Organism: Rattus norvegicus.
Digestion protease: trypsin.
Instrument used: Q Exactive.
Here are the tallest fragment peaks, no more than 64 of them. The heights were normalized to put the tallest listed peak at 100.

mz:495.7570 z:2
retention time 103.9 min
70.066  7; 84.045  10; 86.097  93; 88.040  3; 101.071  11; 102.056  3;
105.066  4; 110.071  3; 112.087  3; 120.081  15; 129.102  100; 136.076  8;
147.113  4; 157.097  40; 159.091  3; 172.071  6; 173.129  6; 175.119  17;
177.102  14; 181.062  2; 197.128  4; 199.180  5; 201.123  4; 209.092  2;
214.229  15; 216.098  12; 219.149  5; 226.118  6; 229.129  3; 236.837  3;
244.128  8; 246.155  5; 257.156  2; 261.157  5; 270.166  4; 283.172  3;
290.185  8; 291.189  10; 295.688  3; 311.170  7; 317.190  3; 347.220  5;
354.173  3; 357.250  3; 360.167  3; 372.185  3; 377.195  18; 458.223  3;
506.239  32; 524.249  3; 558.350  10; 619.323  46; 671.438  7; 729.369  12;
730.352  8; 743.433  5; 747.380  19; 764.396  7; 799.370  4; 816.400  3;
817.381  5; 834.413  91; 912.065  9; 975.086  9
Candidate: (carb)-ISQLEMAR
ID confidence: probable, 90%
Modifications: carbamylation on the N-terminus
Calculated monoisotopic mass: 989.4964 Da
Precursor error: +3.1 ppm
From protein: Moesin, isoform CRA_a (Msn, A6IQ37)
Protein's organism: Rattus norvegicus
Assignments:
84.045,Imm-E-H2O
86.097,Imm-L/I
101.071,Imm-Q
102.056,Imm-E
112.087,Imm-R-NH3
129.102,a1
157.097,b1
175.119,y1
216.098,int(SQ)
226.118,b2-H2O
229.129,y2-NH3
244.128,b2
246.155,y2
354.173,b3-H2O
360.167,y3-NH3
372.185,b3
377.195,y3
458.223,int(SQLE)
506.239,y4
619.323,y5
729.369,y6-H2O
730.352,y6-NH3
747.380,y6
799.370,b7-NH3
817.381,y7-NH3
834.413,y7